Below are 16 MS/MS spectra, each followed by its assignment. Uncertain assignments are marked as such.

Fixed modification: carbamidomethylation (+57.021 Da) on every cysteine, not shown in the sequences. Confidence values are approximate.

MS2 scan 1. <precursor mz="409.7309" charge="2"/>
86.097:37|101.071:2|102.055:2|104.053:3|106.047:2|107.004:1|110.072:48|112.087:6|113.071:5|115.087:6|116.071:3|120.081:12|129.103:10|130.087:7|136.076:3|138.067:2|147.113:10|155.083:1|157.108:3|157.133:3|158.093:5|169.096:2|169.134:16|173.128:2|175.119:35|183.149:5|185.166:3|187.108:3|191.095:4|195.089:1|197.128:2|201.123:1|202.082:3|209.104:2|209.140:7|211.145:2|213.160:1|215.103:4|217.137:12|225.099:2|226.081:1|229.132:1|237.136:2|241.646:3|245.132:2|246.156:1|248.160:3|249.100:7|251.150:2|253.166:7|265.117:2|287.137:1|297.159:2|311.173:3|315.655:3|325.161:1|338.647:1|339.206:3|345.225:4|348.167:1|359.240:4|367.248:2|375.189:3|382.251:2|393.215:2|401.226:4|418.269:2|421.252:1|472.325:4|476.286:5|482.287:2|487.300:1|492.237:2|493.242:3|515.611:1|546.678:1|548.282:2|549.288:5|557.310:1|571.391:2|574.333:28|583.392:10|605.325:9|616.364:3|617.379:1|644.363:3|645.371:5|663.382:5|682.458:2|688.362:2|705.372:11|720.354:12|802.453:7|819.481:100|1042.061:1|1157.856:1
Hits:
1. LMSQALR [fair]
Fragment ions: 175.119: y1 | 359.240: y3 | 487.300: y4 | 574.333: y5 | 705.372: y6 | 245.132: b2 | 157.108: y1-18 | 158.093: y1-17 | 557.310: y5-17 | 217.137: a2 | 287.137: int. SQA | 86.097: imm. L/I | 101.071: imm. Q | 104.053: imm. M | 112.087: imm. R-17

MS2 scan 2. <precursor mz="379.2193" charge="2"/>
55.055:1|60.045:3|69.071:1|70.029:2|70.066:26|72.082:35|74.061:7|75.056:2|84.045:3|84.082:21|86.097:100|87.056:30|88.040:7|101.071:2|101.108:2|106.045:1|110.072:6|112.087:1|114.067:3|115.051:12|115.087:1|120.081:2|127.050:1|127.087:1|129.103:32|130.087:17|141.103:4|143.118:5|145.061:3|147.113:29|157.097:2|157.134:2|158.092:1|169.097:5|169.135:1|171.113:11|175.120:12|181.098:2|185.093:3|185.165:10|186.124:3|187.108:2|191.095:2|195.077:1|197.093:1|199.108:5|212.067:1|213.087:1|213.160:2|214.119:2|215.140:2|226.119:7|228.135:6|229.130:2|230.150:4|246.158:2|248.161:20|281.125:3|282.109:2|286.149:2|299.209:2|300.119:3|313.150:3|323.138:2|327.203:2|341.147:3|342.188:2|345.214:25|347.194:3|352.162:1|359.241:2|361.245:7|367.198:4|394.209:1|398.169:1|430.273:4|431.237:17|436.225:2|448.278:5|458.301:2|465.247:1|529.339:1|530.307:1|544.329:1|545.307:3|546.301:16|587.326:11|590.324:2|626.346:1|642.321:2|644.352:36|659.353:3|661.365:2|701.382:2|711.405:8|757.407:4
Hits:
1. LGGVGQAR [good]
Modified residues: none
Calculated mass: 756.4242 Da
Bonds covered: 6 of 7
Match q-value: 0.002
Species: Streptomyces rimosus
Fragment ions: 175.120: y1 | 246.158: y2 | 431.237: y4 | 530.307: y5 | 587.326: y6 | 644.352: y7 | 171.113: b2 | 228.135: b3 | 327.203: b4 | 158.092: y1-17 | 229.130: y2-17 | 143.118: a2 | 299.209: a4 | 214.119: int. GGV | 72.082: imm. V | 84.045: imm. Q-17 | 86.097: imm. L/I | 101.071: imm. Q | 112.087: imm. R-17

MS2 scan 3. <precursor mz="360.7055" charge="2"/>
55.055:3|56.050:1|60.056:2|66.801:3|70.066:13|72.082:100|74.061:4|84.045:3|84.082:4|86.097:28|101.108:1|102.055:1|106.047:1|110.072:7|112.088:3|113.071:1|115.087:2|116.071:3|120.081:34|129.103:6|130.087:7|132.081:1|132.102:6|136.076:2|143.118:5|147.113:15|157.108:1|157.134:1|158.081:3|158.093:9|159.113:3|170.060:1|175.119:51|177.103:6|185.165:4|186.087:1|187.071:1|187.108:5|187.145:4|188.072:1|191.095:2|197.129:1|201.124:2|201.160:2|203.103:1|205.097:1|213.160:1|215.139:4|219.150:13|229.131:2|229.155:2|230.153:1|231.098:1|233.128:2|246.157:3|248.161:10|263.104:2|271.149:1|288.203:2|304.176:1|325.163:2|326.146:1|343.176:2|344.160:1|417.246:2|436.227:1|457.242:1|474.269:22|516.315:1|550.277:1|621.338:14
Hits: no peptide assigned

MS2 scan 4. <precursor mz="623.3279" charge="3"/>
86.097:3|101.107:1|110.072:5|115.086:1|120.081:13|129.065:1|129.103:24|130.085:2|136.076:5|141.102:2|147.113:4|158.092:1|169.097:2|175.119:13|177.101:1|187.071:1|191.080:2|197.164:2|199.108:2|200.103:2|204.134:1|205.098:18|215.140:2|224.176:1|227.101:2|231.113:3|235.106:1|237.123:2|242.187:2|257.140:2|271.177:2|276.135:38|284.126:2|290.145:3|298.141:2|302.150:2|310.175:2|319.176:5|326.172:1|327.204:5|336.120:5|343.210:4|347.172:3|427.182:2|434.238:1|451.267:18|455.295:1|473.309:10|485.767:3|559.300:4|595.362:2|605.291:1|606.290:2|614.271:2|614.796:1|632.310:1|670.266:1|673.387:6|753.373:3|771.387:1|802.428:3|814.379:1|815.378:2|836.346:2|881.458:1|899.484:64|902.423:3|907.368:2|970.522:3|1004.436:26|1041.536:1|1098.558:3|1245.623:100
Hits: not identified

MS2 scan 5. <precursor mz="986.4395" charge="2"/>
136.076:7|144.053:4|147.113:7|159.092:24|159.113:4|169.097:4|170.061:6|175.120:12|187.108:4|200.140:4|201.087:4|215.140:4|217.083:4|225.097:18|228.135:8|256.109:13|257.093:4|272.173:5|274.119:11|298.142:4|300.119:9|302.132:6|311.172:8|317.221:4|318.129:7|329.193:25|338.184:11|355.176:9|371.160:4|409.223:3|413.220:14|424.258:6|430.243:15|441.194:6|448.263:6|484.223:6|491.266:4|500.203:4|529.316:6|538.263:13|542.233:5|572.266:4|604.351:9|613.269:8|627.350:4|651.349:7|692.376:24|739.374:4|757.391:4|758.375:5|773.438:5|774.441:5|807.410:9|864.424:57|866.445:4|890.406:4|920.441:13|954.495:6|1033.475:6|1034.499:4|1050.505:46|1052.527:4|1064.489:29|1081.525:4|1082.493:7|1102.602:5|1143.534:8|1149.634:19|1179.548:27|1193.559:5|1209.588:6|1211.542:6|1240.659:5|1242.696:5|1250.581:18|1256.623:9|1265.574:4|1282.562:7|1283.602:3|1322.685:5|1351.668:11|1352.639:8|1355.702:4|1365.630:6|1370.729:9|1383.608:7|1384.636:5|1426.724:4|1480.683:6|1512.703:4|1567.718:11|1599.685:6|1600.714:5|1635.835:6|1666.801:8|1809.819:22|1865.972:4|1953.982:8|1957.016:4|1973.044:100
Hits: no peptide assigned

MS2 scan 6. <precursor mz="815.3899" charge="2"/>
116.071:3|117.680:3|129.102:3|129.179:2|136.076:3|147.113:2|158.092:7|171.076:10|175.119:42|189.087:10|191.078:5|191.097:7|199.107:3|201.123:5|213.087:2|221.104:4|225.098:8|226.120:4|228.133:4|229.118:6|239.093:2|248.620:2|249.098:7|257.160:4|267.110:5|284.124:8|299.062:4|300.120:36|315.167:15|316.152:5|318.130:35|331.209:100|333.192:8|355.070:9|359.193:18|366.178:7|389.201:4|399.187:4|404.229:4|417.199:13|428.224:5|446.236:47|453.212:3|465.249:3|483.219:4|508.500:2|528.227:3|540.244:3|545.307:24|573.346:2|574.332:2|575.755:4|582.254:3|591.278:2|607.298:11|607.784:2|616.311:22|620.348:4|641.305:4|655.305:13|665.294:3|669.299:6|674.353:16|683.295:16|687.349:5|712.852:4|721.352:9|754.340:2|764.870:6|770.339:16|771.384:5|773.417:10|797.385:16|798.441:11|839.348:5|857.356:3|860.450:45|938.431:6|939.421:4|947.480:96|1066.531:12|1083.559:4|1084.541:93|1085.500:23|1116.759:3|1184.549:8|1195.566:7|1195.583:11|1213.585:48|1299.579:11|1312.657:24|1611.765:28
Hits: unassigned

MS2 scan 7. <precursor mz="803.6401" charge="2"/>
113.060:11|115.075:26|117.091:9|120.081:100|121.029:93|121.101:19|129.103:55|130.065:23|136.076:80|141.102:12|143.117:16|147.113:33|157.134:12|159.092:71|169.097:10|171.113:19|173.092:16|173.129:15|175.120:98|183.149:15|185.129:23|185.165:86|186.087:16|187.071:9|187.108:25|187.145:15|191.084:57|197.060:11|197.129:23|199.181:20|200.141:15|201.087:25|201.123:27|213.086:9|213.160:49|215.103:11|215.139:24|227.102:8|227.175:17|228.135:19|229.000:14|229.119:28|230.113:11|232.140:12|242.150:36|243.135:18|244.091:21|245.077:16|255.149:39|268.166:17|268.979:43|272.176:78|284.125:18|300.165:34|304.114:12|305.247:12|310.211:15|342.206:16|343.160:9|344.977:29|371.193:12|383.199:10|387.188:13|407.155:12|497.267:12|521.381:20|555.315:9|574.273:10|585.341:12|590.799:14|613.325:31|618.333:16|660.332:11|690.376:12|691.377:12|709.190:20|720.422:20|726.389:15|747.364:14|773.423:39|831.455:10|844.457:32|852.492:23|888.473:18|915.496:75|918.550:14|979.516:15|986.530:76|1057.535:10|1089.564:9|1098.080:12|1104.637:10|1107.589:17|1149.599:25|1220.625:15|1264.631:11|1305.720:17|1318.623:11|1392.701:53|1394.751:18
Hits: not identified

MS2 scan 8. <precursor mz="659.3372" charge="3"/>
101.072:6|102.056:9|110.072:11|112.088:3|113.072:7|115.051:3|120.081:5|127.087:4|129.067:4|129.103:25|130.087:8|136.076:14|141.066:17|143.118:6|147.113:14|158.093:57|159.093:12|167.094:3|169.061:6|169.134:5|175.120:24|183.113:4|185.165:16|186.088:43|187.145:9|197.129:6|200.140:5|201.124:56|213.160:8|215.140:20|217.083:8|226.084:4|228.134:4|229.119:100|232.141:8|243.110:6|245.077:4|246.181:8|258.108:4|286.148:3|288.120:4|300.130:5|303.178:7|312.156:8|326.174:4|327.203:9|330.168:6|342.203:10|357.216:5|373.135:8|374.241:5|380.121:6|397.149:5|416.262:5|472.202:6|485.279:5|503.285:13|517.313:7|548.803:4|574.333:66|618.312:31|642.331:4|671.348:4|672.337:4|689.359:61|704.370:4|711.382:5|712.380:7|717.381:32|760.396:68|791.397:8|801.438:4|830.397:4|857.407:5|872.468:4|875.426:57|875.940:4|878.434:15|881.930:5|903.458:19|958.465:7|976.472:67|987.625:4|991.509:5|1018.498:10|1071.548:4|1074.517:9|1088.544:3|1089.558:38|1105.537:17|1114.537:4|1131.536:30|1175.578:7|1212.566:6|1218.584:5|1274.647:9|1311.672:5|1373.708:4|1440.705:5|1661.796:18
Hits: not identified

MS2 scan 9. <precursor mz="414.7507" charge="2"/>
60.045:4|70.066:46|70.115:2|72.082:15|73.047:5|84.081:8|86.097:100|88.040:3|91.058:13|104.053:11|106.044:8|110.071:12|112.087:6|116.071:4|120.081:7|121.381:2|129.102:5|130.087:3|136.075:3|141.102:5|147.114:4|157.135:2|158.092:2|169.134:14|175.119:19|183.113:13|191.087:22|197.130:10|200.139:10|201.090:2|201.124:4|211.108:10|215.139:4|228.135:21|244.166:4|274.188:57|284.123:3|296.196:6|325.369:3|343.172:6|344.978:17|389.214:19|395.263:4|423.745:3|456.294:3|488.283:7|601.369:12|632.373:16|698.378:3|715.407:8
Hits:
1. LNLVDVR [good]
Modified residues: none
Calculated mass: 827.4865 Da
Bonds covered: 6 of 6
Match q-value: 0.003
Species: Streptomyces rimosus
Fragment ions: 175.119: y1 | 274.188: y2 | 389.214: y3 | 488.283: y4 | 601.369: y5 | 715.407: y6 | 228.135: b2 | 158.092: y1-17 | 698.378: y6-17 | 211.108: b2-17 | 200.139: a2 | 72.082: imm. V | 86.097: imm. L/I | 88.040: imm. D | 112.087: imm. R-17

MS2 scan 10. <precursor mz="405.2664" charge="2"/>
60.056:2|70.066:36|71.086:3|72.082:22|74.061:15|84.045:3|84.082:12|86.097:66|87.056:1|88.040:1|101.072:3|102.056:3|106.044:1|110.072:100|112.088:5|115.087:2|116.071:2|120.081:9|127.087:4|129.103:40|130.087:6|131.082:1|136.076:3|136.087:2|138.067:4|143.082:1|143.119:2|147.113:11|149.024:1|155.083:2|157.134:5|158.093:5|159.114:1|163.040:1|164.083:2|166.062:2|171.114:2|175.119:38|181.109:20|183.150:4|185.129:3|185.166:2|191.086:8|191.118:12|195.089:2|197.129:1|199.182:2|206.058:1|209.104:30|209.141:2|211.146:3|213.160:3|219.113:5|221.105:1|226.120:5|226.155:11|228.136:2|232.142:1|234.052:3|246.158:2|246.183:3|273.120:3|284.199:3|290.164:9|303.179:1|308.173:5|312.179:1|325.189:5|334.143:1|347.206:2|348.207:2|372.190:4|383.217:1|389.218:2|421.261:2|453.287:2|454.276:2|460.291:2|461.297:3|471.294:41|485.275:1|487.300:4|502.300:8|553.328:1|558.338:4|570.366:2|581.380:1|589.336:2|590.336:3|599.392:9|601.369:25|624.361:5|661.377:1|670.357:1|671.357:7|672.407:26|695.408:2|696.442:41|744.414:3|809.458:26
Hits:
1. LPKPQVK [fair]
Fragment ions: 147.113: y1 | 246.183: y2 | 471.294: y4 | 599.392: y5 | 696.442: y6 | 211.146: b2 | 129.103: y1-18 | 130.087: y1-17 | 453.287: y4-18 | 183.150: a2 | 325.189: int. PQV | 70.066: imm. P | 72.082: imm. V | 84.045: imm. Q-17 | 84.082: imm. K-17 | 86.097: imm. L/I | 101.072: imm. Q

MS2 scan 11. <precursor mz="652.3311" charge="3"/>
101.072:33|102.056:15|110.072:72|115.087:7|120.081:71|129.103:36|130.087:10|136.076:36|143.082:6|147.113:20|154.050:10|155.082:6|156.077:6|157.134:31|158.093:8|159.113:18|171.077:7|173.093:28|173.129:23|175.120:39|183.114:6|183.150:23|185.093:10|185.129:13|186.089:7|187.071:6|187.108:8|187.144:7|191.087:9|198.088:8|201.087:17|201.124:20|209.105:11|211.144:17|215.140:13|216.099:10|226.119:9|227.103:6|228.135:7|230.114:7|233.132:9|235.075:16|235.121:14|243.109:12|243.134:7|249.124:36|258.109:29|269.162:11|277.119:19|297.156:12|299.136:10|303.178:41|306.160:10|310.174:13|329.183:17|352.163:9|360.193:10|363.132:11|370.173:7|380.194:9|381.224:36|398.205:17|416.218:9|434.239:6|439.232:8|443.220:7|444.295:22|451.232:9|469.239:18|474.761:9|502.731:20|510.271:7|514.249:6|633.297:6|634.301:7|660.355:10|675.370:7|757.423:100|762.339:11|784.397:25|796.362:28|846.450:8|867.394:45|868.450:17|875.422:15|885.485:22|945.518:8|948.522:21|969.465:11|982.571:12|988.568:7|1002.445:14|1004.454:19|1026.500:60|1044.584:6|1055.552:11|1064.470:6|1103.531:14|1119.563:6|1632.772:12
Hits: not identified

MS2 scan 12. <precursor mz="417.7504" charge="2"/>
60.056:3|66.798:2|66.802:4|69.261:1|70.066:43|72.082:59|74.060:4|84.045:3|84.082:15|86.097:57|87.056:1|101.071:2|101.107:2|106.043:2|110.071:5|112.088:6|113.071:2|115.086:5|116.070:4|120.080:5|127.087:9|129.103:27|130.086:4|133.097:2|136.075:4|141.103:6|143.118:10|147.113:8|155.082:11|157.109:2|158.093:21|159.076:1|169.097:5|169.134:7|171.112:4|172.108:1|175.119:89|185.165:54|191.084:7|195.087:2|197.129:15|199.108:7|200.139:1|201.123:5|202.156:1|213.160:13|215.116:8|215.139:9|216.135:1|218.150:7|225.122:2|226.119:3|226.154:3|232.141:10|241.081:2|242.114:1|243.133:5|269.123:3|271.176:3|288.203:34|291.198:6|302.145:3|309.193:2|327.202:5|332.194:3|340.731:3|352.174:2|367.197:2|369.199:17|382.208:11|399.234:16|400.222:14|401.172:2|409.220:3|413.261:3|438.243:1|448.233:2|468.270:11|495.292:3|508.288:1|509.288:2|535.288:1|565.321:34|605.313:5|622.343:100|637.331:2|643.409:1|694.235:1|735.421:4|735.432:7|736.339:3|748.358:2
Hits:
1. VLGPVGHR [good]
Modified residues: none
Calculated mass: 833.4872 Da
Bonds covered: 6 of 7
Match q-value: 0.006
Species: Streptomyces rimosus
Fragment ions: 175.119: y1 | 369.199: y3 | 468.270: y4 | 565.321: y5 | 622.343: y6 | 735.421: y7 | 213.160: b2 | 157.109: y1-18 | 158.093: y1-17 | 352.174: y3-17 | 605.313: y6-17 | 185.165: a2 | 127.087: int. GP-28 | 143.118: int. LG-28 | 155.082: int. GP | 169.134: int. PV-28 | 171.112: int. LG | 195.087: int. GH | 197.129: int. PV | 70.066: imm. P | 72.082: imm. V | 86.097: imm. L/I | 110.071: imm. H | 112.088: imm. R-17

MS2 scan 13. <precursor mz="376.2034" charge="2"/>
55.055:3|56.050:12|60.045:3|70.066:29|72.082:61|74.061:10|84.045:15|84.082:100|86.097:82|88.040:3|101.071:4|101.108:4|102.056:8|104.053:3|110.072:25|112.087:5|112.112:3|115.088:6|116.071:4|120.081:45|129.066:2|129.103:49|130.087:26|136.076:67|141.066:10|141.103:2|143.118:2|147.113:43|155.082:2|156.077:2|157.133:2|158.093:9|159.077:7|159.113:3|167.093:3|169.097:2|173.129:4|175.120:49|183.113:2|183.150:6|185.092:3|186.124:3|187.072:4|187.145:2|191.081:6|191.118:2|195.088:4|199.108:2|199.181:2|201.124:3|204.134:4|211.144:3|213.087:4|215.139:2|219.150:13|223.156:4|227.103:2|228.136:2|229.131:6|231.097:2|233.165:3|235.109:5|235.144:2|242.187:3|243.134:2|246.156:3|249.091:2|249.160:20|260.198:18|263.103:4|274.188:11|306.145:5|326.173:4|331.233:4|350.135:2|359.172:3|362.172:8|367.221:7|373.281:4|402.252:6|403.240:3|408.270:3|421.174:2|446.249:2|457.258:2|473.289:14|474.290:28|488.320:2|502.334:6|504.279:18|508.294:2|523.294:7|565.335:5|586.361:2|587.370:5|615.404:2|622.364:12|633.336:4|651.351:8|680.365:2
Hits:
1. ADYAALK [good]
Modified residues: none
Calculated mass: 750.3912 Da
Bonds covered: 6 of 6
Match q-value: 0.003
Species: Streptomyces rimosus
Fragment ions: 147.113: y1 | 260.198: y2 | 331.233: y3 | 565.335: y5 | 680.365: y6 | 187.072: b2 | 350.135: b3 | 421.174: b4 | 129.103: y1-18 | 130.087: y1-17 | 242.187: y2-18 | 159.077: a2 | 306.145: int. YAA | 84.082: imm. K-17 | 86.097: imm. L/I | 88.040: imm. D | 101.108: imm. K | 136.076: imm. Y

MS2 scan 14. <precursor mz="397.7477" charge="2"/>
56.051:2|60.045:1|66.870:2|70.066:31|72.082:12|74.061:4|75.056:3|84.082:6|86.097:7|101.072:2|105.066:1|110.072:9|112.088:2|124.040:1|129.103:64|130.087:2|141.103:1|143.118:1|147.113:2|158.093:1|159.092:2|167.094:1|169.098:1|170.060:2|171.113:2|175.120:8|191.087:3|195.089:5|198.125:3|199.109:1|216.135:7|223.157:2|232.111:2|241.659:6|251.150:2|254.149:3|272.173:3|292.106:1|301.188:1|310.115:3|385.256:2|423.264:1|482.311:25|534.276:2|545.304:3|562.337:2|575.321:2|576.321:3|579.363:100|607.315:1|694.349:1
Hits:
1. SKPPLPR [good]
Modified residues: none
Calculated mass: 793.4810 Da
Bonds covered: 5 of 6
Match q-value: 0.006
Species: Streptomyces rimosus
Fragment ions: 175.120: y1 | 272.173: y2 | 385.256: y3 | 482.311: y4 | 241.659: y4(2+) | 579.363: y5 | 216.135: b2 | 158.093: y1-17 | 562.337: y5-17 | 198.125: b2-18 | 199.109: b2-17 | 60.045: a1 | 70.066: imm. P | 84.082: imm. K-17 | 86.097: imm. L/I | 112.088: imm. R-17

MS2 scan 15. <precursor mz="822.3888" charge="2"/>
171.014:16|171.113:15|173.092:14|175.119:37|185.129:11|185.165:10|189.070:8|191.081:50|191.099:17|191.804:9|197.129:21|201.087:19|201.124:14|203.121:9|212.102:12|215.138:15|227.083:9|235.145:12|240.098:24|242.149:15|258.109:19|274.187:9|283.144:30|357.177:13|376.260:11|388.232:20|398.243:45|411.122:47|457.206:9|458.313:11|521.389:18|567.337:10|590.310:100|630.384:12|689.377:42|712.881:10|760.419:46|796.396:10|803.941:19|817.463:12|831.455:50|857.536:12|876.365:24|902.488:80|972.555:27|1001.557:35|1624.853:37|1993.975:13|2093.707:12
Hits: unassigned

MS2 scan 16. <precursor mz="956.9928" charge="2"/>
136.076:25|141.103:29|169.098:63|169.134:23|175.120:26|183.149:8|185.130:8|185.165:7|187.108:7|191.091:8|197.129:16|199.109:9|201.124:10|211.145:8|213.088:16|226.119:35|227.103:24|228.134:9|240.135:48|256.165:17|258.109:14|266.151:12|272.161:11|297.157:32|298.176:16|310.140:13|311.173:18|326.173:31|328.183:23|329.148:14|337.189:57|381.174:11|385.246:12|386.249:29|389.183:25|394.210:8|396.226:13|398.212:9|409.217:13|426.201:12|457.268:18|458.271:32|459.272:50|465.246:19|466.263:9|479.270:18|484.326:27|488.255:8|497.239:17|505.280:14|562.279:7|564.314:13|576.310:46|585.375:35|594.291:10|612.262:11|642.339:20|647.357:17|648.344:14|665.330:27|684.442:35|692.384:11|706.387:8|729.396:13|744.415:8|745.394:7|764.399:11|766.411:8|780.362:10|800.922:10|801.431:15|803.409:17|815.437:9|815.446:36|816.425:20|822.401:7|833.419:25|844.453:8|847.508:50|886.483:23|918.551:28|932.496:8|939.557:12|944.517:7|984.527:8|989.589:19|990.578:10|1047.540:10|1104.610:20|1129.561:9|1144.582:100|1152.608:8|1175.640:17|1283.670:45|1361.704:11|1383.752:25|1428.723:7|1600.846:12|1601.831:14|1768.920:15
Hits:
1. LVDVNLDPPFPSAPEFR [fair]
Fragment ions: 175.120: y1 | 803.409: y7 | 1047.540: y9 | 1144.582: y10 | 185.165: a2

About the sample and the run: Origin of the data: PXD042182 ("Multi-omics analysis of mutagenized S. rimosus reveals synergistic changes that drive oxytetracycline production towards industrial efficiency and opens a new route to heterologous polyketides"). The sample was taken from Streptomyces rimosus subsp. rimosus. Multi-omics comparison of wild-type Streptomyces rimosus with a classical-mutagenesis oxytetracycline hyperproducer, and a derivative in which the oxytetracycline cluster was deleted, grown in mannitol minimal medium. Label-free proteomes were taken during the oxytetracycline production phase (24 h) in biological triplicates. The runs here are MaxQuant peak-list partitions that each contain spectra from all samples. Proteins were cut into peptides with trypsin. Measurements were performed with Q Exactive HF as the instrument. Fragment m/z values are singly charged equivalents where a charge could be assigned, and as recorded otherwise.